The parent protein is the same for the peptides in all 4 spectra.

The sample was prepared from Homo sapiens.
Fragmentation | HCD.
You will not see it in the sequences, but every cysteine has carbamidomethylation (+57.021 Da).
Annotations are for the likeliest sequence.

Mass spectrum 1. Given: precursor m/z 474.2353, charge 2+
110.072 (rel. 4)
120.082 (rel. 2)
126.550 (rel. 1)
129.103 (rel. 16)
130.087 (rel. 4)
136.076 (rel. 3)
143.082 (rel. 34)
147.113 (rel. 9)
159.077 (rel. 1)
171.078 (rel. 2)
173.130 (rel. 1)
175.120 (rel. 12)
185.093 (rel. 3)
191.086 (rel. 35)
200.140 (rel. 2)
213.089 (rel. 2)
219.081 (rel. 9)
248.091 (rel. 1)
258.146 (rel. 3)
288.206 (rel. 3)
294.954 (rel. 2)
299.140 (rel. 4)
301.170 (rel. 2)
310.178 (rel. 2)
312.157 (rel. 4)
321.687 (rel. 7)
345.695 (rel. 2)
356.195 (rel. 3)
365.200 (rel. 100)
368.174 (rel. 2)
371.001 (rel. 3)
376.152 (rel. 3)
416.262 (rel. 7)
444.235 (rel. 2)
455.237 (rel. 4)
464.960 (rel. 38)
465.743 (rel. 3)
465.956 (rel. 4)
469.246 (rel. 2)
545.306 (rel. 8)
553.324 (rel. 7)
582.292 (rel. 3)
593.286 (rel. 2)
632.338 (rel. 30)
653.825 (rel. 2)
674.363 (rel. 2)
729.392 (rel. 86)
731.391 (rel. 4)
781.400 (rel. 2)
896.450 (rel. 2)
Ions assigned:
mz,ion
365.20,y6^2+
729.39,y6
191.09,a2
632.34,y5
175.12,y1
219.08,b2
545.31,y4
416.26,y3
185.09,PS internal
288.21,y2
356.20,y6-H2O^2+
Proposed sequence: SMPSEQIR [0.99]

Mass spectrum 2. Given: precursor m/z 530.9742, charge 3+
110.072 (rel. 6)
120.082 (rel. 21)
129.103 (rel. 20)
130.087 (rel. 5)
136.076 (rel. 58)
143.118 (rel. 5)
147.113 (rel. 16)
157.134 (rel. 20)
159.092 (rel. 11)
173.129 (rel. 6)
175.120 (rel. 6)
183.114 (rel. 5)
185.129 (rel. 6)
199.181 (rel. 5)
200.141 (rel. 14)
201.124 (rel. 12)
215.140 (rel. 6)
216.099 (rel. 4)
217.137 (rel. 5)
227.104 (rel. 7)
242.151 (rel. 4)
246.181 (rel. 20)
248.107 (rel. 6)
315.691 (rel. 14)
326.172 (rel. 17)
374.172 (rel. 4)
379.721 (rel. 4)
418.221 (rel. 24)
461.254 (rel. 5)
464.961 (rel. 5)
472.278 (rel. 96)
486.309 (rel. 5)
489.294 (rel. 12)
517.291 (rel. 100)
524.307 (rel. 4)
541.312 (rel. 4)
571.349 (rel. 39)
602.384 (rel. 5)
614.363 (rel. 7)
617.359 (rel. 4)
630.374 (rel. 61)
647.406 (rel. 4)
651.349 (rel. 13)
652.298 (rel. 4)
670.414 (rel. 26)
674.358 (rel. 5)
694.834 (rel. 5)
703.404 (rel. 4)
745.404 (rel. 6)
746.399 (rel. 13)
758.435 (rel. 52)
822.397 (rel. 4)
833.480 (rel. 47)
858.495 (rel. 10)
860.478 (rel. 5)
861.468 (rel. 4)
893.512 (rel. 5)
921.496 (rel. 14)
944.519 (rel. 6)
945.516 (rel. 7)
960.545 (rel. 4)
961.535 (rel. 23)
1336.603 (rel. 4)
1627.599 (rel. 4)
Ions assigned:
mz,ion
517.29,b4
472.28,y4
630.37,b5
136.08,Imm-Y
758.44,b6
833.48,y7
571.35,y5
670.41,y6
418.22,b3
961.54,y8
120.08,Imm-F
246.18,y2
129.10,y1-H2O
326.17,VPE internal
147.11,y1
315.69,b5^2+
921.50,b7
489.29,a4
227.10,PE internal
944.52,y8-NH3
461.25,b7^2+
130.09,y1-NH3
379.72,b6^2+
242.15,LQ internal
Proposed sequence: RFNVLQYVVPEVK [0.99]

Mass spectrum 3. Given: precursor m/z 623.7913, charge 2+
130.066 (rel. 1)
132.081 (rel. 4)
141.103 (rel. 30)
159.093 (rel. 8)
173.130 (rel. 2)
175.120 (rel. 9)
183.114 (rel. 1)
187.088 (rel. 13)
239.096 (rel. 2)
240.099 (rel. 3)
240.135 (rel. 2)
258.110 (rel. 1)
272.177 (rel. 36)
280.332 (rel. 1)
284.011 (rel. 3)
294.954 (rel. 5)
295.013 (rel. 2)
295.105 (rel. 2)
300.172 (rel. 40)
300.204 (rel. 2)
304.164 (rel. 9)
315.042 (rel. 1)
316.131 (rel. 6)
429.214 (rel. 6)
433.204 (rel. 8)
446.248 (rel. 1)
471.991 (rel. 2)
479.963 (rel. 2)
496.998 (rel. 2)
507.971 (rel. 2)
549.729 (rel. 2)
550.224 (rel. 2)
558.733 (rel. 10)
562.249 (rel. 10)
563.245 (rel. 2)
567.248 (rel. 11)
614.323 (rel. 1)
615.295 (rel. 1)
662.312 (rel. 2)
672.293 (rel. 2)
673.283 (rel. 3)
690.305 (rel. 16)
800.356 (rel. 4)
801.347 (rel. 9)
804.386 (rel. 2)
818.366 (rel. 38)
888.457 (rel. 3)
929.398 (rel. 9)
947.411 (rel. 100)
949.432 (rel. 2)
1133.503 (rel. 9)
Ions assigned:
mz,ion
947.41,y7
300.17,b2
818.37,y6
272.18,a2
690.31,y5
567.25,y8^2+
558.73,y8-NH3^2+
562.25,y4
801.35,y6-NH3
304.16,y2
929.40,y7-H2O
175.12,y1
433.20,y3
159.09,Imm-W
429.21,b3
316.13,WE internal
800.36,y6-H2O
673.28,y5-NH3
240.10,EQ-H2O internal
672.29,y5-H2O
258.11,EQ internal
Proposed sequence: LWEQQEEER [0.99]

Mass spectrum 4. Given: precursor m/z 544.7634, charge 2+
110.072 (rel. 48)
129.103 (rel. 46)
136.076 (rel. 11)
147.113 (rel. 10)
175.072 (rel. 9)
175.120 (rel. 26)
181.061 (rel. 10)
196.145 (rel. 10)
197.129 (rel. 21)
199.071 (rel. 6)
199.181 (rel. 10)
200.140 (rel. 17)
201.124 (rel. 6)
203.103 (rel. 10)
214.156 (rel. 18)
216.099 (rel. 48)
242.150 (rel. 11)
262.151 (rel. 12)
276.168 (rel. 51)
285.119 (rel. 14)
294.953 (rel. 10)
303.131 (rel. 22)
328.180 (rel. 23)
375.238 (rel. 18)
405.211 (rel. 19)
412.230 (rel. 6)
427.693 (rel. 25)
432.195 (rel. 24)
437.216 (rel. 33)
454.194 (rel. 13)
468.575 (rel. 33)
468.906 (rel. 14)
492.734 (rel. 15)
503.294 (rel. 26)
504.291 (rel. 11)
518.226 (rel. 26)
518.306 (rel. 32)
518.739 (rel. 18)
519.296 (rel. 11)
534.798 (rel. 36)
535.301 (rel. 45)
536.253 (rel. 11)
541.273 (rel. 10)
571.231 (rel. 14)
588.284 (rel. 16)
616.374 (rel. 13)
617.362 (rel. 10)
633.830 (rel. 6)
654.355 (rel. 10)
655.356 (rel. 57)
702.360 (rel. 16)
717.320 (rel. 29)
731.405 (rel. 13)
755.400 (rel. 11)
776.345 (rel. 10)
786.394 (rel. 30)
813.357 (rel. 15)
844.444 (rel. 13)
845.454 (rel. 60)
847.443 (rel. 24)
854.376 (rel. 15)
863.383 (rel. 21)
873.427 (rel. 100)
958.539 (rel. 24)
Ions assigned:
mz,ion
873.43,y7
655.36,y5
276.17,y2
216.10,b2
110.07,Imm-H
437.22,y7^2+
786.39,y6
175.12,y1
328.18,y5^2+
303.13,b3
405.21,y3
492.73,y8-NH3^2+
813.36,b7
285.12,b3-H2O
571.23,b5
536.25,precursor-NH3^2+
199.07,b2-NH3
Proposed sequence: SQSMHLETR [0.99]

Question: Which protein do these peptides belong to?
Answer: Eukaryotic translation initiation factor 3 subunit A (EIF3A, Q14152).

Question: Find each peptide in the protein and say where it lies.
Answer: SQSMHLETR (225-233), RFNVLQYVVPEVK (376-388), SMPSEQIR (513-520), LWEQQEEER (724-732).

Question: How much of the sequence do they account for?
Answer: 3% coverage, from 39 of 1382 residues.